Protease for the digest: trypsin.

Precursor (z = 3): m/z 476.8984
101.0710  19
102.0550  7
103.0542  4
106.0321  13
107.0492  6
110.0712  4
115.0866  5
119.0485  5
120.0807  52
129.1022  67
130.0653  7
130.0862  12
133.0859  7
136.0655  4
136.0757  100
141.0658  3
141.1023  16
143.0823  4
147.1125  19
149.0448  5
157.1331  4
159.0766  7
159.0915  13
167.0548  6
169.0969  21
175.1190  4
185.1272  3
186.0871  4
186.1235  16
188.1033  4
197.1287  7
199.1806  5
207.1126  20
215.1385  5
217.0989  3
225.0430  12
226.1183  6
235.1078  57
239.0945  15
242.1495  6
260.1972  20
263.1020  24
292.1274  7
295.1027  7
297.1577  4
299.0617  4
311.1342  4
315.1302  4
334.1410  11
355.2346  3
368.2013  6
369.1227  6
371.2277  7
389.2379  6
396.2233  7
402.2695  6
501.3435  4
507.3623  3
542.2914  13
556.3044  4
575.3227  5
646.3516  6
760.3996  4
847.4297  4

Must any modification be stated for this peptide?
Negative.

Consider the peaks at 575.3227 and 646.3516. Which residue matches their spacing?
The gap equals 71.0289 and corresponds to alanine (A), which has a residue mass of 71.0371.

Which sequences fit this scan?
DFAYTANAWELK - 99%

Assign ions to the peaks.
| m/z | ion |
|---|---|
| 102.0550 | imm E |
| 120.0807 | imm F |
| 129.1022 | y_1-H2O+ |
| 130.0862 | y_1-NH3+ |
| 136.0757 | imm Y |
| 147.1125 | y_1+ |
| 159.0915 | imm W |
| 186.0871 | internal AN |
| 235.1078 | a_2+ |
| 260.1972 | y_2+ |
| 263.1020 | b_2+ |
| 334.1410 | b_3+ |
| 371.2277 | y_3-H2O+ |
| 389.2379 | y_3+ |
| 575.3227 | y_4+ |
| 646.3516 | y_5+ |
| 760.3996 | y_6+ |

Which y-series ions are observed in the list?
y1, y2, y3, y4, y5 and y6.

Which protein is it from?
NADH-quinone oxidoreductase subunit G (EGM89_05315, A0AB74KLD8, Helicobacter pylori), residues 222 to 233; it is shared, with other genes numbering 38.

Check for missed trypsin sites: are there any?
Zero missed sites.